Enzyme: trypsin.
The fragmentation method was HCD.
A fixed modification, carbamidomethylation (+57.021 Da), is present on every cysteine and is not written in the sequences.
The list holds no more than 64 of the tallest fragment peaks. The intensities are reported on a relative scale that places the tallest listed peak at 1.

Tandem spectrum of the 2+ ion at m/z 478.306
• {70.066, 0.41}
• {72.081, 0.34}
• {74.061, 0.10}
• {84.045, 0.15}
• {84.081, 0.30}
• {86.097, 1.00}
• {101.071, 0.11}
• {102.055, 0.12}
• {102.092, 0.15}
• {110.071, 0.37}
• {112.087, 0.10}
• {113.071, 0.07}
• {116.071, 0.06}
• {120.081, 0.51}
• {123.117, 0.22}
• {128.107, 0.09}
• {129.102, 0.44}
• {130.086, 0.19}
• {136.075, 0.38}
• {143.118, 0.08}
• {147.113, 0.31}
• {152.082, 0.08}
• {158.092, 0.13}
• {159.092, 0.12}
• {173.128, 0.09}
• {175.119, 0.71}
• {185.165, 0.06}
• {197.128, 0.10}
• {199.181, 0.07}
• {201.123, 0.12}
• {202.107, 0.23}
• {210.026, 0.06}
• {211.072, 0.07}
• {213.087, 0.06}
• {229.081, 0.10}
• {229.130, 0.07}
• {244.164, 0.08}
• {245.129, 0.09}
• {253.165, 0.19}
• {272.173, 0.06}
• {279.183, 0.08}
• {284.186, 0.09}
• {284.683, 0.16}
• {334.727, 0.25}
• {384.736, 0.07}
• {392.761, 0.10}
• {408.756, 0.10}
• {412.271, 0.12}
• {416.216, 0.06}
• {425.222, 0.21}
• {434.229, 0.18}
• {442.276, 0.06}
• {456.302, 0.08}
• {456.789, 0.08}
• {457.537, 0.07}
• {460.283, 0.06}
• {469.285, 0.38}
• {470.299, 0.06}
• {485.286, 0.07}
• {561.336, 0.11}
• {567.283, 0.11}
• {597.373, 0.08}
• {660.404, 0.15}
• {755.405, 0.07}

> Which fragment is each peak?
* 72.08 = V immonium
* 74.06 = T immonium
* 86.10 = L/I immonium
* 112.09 = R-NH3 immonium
* 158.09 = y1-NH3
* 175.12 = y1
* 229.13 = y2-NH3
* 279.18 = b2-NH3
* 408.76 = y7++
* 442.28 = y4-H2O
* 460.28 = y4
* 561.34 = y5
* 597.37 = b5
* 660.40 = y6

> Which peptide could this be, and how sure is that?
[+26.0157]-IRVTTIAR
Estimated probability: 85%

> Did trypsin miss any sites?
missed=1; after R2.

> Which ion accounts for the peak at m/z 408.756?
The peak at m/z 408.756 is the ion y7++, which here means the last 7 residues (RVTTIAR), charge 2+.

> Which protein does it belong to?
Protein transport protein Sec23A (Sec23a, Q01405), residues 494 to 501; number of other genes with the same peptide: 1.

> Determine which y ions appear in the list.
y1, y4, y5, y6 and y7.